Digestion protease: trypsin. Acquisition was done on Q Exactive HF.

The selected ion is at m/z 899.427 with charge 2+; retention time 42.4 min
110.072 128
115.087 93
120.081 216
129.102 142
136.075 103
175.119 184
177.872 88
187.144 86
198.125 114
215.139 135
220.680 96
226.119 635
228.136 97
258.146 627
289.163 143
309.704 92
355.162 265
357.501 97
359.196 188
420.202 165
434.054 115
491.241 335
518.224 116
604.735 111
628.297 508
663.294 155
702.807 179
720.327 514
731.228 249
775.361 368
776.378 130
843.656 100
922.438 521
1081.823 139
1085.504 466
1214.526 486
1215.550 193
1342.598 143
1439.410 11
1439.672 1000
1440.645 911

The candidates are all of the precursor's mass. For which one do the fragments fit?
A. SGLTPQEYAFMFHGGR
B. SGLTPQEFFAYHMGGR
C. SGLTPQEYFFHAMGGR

C
b and y ions that find a matching peak: 10 for A, 10 for B and 14 for C.

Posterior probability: 99%
Peak assignments:
* 110.072 = imm. H
* 120.081 = imm. F
* 136.075 = imm. Y
* 175.119 = y1
* 187.144 = int. LT-CO
* 198.125 = int. PQ-CO
* 215.139 = int. LT
* 226.119 = int. PQ
* 258.146 = b3
* 289.163 = y3
* 355.162 = int. PQE
* 359.196 = b4
* 420.202 = y4
* 491.241 = y5
* 518.224 = int. PQEY
* 628.297 = y6
* 663.294 = y11-NH3++
* 720.327 = y12++
* 775.361 = y7
* 922.438 = y8
* 1085.504 = y9
* 1214.526 = y10
* 1342.598 = y11
* 1439.672 = y12